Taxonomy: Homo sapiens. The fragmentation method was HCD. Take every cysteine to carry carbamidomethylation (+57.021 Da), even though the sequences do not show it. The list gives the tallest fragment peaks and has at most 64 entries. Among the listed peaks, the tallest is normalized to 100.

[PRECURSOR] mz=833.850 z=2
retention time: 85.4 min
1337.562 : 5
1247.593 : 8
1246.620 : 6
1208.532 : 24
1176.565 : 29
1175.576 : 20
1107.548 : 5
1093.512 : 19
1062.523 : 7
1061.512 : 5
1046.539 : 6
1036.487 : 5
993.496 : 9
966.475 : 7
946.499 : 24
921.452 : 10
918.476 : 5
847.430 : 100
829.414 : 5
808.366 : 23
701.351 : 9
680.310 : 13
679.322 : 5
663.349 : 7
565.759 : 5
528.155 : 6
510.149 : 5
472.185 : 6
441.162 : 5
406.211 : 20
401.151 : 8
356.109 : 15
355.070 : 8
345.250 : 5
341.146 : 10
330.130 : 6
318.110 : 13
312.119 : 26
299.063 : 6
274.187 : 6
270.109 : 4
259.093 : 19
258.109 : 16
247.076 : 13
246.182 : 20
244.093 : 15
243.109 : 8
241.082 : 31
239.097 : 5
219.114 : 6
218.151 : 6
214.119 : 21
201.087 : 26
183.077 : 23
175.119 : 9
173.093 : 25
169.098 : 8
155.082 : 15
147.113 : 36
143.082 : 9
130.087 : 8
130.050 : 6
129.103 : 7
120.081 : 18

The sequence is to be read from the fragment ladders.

With a charge of 2+, the precursor at m/z 833.850 amounts to 1665.685 Da as a neutral molecule.

y series, read from the C-terminus, beginning at water plus a proton (19.018):
y1 147.113: +128.095 = K
y2 246.182: +99.069 = V
y3 406.211: +160.029 = C(+57.02)
y5 679.322: +273.111 = a gap that fits C(+57.02) + L/I, or S + W (order open)
y6 808.366: +129.044 = a gap consistent with E
y7 921.452: +113.086 = L/I
y8 1036.487: +115.035 = D
y9 1093.512: +57.025 = G
y10 1208.532: +115.020 = D
y11 1337.562: +129.030 = E
MH+ minus the last y ion: 329.13 = a gap that this step does not resolve

Stepping through the b ions from the N-terminus, beginning from a proton (1.007):
b2 201.087: +200.080 = a gap that fits A + E (order open)
b3 330.130: +129.043 = E

These singly charged ions give only part of the sequence: <gap 200.080>EEDGDL<gap 129.044><gap 273.111>CVK. Any L could be I.

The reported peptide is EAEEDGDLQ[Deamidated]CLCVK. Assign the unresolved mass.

200.080: EA, 200.080 by calculation
129.044: Q[Deamidated], 129.043 by calculation
273.111: C[Carbamidomethyl]L, 273.115 by calculation
Calculated mass 1665.686 Da; observed 1665.685 Da.

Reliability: near certain
Ions assigned:
129.103,y_1-H2O
130.087,y_1-NH3
147.113,y_1
173.093,a_2
183.077,b_2-H2O
201.087,b_2
246.182,y_2
312.119,b_3-H2O
330.130,b_3
406.211,y_3
441.162,b_4-H2O
679.322,y_5
808.366,y_6
921.452,y_7
1036.487,y_8
1093.512,y_9
1208.532,y_10
1337.562,y_11